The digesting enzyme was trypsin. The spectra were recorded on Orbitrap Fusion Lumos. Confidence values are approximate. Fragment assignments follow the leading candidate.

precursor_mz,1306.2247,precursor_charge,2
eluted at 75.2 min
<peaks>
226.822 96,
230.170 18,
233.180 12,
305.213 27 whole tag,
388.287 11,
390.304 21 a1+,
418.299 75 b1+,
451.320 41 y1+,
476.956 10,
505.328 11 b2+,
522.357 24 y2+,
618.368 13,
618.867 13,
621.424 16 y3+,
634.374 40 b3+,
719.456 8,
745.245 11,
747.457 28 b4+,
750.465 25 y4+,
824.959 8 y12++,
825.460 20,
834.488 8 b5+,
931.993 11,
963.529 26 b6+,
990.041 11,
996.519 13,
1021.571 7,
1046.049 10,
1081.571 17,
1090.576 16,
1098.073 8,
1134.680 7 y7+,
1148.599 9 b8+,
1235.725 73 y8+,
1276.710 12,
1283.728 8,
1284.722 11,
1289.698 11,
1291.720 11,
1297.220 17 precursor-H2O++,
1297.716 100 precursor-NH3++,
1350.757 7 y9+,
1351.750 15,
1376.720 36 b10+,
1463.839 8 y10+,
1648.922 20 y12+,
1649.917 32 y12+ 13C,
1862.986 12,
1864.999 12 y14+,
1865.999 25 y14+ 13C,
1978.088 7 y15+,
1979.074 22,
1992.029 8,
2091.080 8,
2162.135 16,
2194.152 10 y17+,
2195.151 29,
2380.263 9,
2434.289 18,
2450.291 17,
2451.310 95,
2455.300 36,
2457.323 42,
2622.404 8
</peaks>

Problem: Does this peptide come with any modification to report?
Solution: Yes. Mods: a TMTpro tag on the N-terminus and a TMTpro tag on K18.

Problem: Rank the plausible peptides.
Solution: (+304.21)-ISELSEGQIDTLRDEVAK(+304.21)
Certainty: near certain, 99%
Next best: -

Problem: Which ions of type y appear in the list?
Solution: y1, y2, y3, y4, y7, y8, y9, y10, y12, y14, y15 and y17.